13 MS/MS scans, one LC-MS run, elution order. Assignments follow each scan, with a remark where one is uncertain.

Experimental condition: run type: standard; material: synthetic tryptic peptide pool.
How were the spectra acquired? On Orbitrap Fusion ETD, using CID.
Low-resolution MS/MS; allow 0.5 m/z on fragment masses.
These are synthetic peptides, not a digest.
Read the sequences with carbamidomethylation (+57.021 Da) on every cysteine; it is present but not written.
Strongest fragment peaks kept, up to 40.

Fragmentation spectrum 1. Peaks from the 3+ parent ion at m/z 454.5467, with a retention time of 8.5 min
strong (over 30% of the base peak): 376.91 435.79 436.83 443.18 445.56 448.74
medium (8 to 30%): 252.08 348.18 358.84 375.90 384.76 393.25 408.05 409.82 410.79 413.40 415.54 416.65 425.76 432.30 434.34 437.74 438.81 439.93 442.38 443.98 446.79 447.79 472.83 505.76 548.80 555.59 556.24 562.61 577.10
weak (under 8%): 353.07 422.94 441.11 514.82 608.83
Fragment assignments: none
Proposed peptide: none found
Observed mass: 1360.618 Da

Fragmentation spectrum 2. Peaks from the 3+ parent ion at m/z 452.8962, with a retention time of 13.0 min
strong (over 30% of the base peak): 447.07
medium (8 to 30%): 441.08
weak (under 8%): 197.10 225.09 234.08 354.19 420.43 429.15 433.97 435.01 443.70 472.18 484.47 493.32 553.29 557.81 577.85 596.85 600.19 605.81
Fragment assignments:
m/z 447.07: prec-H2O(3+)
m/z 493.32: y8(2+)
m/z 557.81: y9(2+)
Proposed peptide: ELEKQEQTHSK 0.99
Modified residues: none; Elemental formula: C56H93N17O22; Calculated monoisotopic mass: 1355.6681 Da; Observed mass: 1355.667 Da; Order not shown by the fragments: E1-L2, K4-K11

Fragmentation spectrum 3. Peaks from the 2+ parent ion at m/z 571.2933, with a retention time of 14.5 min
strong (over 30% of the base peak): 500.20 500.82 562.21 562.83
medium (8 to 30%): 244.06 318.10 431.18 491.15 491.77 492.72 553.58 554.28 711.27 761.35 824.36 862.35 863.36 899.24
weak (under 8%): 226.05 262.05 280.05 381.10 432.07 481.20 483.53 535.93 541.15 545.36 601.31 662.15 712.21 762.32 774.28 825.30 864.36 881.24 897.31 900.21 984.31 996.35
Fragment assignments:
m/z 244.06: y2-NH3
m/z 262.05: b3-H2O
m/z 280.05: b3
m/z 318.10: y3
m/z 381.10: b4
m/z 431.18: y4
m/z 491.15: y9-H2O(2+)
m/z 500.20: y9(2+)
m/z 535.93: y10(2+)
m/z 541.15: b5
m/z 562.21: prec-H2O(2+)
m/z 601.31: y6
m/z 711.27: b7
m/z 712.21: b7 M+1
m/z 761.35: y7
m/z 762.32: y7 M+1
m/z 824.36: b8
m/z 825.30: b8 M+1
m/z 862.35: y8
m/z 881.24: b9
Proposed peptide: AAHTCAVLGNK 0.99
Modified residues: only the fixed ones; Elemental formula: C47H80N16O15S; Calculated monoisotopic mass: 1140.5710 Da; Observed mass: 1140.572 Da; Order not shown by the fragments: A6-V7, N10-K11

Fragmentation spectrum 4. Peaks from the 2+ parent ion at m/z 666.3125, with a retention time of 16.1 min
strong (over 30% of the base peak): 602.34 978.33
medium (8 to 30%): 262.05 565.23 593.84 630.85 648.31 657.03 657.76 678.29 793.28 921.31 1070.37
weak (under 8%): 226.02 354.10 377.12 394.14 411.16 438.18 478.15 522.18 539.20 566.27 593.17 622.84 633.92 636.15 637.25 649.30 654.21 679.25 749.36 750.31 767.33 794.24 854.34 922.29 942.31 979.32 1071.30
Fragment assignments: none
Proposed peptide: unidentified
Observed mass: 1330.610 Da

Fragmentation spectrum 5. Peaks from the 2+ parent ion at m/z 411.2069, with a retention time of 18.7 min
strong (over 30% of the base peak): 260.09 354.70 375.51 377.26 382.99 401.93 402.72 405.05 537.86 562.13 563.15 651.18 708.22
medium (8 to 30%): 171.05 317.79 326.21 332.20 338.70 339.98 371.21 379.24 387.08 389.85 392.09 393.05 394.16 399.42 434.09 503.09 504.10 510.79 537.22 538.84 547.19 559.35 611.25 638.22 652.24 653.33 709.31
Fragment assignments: none
Proposed peptide: no confident match
Observed mass: 820.399 Da

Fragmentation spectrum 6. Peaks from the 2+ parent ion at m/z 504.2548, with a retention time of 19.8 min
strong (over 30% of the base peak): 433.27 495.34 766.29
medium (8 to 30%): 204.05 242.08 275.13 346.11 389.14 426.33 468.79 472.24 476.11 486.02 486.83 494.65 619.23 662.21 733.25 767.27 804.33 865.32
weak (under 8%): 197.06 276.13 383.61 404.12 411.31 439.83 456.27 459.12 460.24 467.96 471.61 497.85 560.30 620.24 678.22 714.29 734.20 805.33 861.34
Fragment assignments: none
Proposed peptide: unidentified
Observed mass: 1006.495 Da

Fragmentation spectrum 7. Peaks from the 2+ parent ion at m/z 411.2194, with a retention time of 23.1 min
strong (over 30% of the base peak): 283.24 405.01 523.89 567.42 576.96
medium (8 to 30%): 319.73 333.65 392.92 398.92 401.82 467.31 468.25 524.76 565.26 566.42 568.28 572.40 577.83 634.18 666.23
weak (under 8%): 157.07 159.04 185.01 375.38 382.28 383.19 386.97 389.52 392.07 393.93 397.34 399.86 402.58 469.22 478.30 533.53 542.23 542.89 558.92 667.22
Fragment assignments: none
Proposed peptide: no peptide assigned
Observed mass: 820.424 Da

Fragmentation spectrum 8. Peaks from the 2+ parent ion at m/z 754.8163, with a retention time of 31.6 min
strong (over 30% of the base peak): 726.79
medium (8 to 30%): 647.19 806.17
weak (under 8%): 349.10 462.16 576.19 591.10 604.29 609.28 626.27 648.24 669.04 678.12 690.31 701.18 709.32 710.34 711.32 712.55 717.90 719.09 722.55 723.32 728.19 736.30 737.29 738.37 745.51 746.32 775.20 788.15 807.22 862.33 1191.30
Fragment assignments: none
Proposed peptide: unknown
Observed mass: 1507.618 Da

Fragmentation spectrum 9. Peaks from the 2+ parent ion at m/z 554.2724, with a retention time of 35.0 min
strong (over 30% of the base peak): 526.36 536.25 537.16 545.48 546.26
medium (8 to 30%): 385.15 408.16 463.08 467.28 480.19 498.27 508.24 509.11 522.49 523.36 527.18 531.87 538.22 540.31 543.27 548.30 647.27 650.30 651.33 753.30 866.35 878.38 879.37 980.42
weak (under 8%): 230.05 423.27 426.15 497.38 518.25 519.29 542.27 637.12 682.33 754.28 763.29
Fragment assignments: none
Proposed peptide: unassigned
Observed mass: 1106.530 Da

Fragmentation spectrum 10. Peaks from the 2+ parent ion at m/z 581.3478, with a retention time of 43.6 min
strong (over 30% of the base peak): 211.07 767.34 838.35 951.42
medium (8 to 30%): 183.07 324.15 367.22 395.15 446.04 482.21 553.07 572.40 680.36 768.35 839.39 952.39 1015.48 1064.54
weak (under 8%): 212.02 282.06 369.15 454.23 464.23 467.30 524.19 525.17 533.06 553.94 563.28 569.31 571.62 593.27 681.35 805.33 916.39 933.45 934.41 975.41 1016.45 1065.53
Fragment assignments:
m/z 183.07: b2-H2O
m/z 369.15: b4
m/z 569.31: b6
m/z 572.40: prec-H2O(2+)
m/z 593.27: y5
m/z 916.39: b9
m/z 1015.48: b10
m/z 1016.45: b10 M+1
Proposed peptide: SLPASLSFLVK 0.25 or SLPALSSFLVK 0.15 or none of these 0.60
Observed mass: 1160.681 Da

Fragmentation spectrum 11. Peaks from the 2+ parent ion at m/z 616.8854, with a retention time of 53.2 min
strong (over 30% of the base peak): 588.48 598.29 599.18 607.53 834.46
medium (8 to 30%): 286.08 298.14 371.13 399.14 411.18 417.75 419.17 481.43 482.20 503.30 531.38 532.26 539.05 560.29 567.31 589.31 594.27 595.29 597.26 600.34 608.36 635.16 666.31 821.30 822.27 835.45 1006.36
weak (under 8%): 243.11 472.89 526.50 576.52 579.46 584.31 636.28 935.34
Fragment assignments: none
Proposed peptide: no reliable match
Observed mass: 1231.756 Da

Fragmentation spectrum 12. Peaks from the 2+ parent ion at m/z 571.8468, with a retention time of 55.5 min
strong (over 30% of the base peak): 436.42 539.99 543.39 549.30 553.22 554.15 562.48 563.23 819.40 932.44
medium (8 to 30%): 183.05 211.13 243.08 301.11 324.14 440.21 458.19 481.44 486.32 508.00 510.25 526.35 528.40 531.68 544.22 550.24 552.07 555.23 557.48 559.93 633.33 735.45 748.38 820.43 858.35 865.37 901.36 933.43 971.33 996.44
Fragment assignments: none
Proposed peptide: no reliable match
Observed mass: 1141.679 Da

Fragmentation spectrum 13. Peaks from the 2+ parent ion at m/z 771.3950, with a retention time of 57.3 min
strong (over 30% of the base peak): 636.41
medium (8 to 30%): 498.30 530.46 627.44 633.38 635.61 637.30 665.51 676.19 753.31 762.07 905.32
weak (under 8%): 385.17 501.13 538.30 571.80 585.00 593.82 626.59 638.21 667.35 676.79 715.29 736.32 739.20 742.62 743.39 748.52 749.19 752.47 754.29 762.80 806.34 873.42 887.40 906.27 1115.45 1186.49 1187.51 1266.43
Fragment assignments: none
Proposed peptide: unknown
Observed mass: 1540.775 Da